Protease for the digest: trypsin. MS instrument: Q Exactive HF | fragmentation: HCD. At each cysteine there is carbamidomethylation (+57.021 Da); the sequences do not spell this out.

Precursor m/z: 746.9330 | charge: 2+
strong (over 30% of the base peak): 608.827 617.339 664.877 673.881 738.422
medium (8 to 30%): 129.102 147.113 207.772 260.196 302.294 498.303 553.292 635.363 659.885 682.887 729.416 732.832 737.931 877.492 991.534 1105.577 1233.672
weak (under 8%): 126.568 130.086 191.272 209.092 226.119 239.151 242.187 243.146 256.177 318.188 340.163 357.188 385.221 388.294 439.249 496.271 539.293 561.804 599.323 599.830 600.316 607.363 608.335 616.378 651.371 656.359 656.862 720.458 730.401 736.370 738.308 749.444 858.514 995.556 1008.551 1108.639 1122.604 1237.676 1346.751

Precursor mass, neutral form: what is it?
In daltons, 1491.851, from (m/z − 1.00728) × 2.

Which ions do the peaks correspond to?
y1 at 147.113 | y2 at 260.196 | y3 at 388.294 | y5 at 616.378 | y7 at 858.514 | y8 at 995.556 | y9 at 1108.639 | b2 at 256.177 | b3 at 385.221 | b4 at 498.303 | b5 at 635.363 | b7 at 877.492 | b7^2 at 439.249 | b8 at 991.534 | b8^2 at 496.271 | b9 at 1105.577 | b9^2 at 553.292 | b10 at 1233.672 | b10^2 at 617.339 | b11 at 1346.751 | b11^2 at 673.881 | y1-18 at 129.102 | y1-17 at 130.086 | y2-18 at 242.187 | b2-17 at 239.151 | b10-18^2 at 608.335 | b10-17^2 at 608.827 | b11-18^2 at 664.877 | precursor-18^2 at 737.931 | precursor-17^2 at 738.422 | int NK at 243.146 | int NNK at 357.188

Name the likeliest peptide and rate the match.
VREIHLENNKLK - 0.99

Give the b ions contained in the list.
b2, b3, b4, b5, b7, b8, b9, b10 and b11.

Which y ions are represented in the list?
y1, y2, y3, y5, y7, y8 and y9.